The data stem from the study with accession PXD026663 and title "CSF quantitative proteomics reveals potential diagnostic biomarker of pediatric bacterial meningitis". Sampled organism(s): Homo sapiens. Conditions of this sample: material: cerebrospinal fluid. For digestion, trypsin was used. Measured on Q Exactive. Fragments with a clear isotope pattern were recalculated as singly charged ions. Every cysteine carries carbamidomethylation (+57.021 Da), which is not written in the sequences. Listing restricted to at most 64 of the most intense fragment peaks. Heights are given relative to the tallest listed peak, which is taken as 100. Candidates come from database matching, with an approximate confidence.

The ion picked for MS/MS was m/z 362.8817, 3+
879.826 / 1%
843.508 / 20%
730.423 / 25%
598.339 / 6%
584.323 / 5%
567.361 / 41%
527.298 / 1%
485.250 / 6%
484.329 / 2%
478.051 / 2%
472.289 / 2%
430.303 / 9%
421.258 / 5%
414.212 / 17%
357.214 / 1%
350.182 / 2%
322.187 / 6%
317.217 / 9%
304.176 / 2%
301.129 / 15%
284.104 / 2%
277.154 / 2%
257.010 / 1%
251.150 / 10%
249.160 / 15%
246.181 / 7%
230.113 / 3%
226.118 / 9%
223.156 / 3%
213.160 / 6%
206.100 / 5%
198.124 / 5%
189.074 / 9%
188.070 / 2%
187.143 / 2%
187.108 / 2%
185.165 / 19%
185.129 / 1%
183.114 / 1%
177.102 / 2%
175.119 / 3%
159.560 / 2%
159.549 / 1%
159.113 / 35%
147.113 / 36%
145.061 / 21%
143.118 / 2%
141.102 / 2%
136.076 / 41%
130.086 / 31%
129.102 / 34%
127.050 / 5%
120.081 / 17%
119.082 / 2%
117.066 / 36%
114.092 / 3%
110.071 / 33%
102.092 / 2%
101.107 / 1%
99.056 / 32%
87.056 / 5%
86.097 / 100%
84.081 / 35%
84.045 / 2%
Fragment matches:
147.113 y1 +K
246.181 y2 +V
317.217 y3 +A
159.113 y3++
430.303 y4 +L
567.361 y5 +H
730.423 y6 +Y
843.508 y7 +L
145.061 b2 +GS
357.214 b4 +VL
129.102 y1-H2O
130.086 y1-NH3
127.050 b2-H2O
226.118 b3-H2O
117.066 a2
185.129 internal LA
185.165 internal VL-CO
187.108 internal SV
213.160 internal VL
223.156 internal HL-CO
249.160 internal LY-CO
251.150 internal HL
277.154 internal LY
301.129 internal YH
322.187 internal HLA
414.212 internal LYH
421.258 internal HLAV
485.250 internal YHLA
527.298 internal LYHL
84.081 imm K-NH3
86.097 imm L/I
101.107 imm K
110.071 imm H
136.076 imm Y
Best match: GSVLYHLAVK (prob. 0.99)
Modified residues: none | Molecular formula: C51H83N13O13 | Calculated mass: 1085.6233 Da | Mass error: -0.1 ppm | Intensity explained: 84% | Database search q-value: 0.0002 | Protein: Contactin-4 (CNTN4, Q8IWV2) | Location: 869-878 | Species: Homo sapiens | Neutral mass: 1085.623 Da | Order not fixed by the main ion series: G1-S2